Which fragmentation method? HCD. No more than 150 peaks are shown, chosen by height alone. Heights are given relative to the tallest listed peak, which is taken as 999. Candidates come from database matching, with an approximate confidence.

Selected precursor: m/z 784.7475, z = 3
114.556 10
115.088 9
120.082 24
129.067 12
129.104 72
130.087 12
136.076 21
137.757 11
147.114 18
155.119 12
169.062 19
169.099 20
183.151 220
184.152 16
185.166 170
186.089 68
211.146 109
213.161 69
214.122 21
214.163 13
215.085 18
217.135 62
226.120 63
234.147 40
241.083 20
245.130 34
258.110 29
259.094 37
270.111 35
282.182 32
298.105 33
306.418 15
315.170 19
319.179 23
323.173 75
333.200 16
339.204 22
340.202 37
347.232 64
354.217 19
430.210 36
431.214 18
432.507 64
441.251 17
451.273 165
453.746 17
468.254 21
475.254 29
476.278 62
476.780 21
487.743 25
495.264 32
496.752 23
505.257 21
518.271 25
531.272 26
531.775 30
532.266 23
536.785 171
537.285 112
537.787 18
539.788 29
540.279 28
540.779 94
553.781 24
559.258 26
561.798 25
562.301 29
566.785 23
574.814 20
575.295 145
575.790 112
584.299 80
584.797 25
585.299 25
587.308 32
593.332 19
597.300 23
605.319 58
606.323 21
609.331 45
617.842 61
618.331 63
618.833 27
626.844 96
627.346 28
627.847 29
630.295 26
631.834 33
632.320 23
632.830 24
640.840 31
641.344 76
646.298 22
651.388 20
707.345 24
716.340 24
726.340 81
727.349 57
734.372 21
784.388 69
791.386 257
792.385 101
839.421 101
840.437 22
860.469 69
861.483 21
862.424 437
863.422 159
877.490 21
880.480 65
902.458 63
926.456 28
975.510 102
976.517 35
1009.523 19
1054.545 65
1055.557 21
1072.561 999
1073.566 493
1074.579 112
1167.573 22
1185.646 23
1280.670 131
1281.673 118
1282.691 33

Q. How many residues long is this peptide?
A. Peptide length = 22 residues.

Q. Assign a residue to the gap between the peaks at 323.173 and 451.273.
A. The observed gap, 128.100, agrees with the residue mass of lysine (K), 128.095.

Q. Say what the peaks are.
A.
mz,ion
147.114,y1
234.147,y2
347.232,y3
476.278,y4
605.319,y5
734.372,y6
791.386,y7
862.424,y8
975.510,y9
1072.561,y10
536.785,y10++
1185.646,y11
593.332,y11++
323.173,b3
451.273,b4
880.480,b8
1009.523,b9
505.257,b9++
540.779,b10++
584.299,b11++
1280.670,b12
640.840,b12++
129.104,y1-H2O
130.087,y1-NH3
587.308,y5-H2O
1054.545,y10-H2O
217.135,b4-H2O++
496.752,b9-NH3++
531.775,b10-H2O++
532.266,b10-NH3++
575.295,b11-H2O++
575.790,b11-NH3++
631.834,b12-H2O++
632.320,b12-NH3++
129.067,internal AG
183.151,internal LP-CO
186.089,internal GQ
211.146,internal LP
226.120,internal PQ
241.083,internal EE-H2O
245.130,internal PF
258.110,internal QE
259.094,internal EE
282.182,internal PLA
339.204,internal PLAG
354.217,internal PQK
430.210,internal PFGQ
559.258,internal PFGQE
630.295,internal PFGQEA
120.082,F immonium
184.152,internal LP-CO M+1
431.214,internal PFGQ M+1
537.285,y10++ M+1
537.787,y10++ M+2
584.797,b11++ M+1
585.299,b11++ M+2
606.323,y5 M+1
792.385,y7 M+1
863.422,y8 M+1
976.517,y9 M+1
1055.557,y10-H2O M+1
1073.566,y10 M+1
1281.673,b12 M+1

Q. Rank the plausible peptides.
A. PPQKPFGQEASLPLAGEEELSK - 0.99

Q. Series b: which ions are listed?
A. b3, b4, b8, b9, b10, b11 and b12.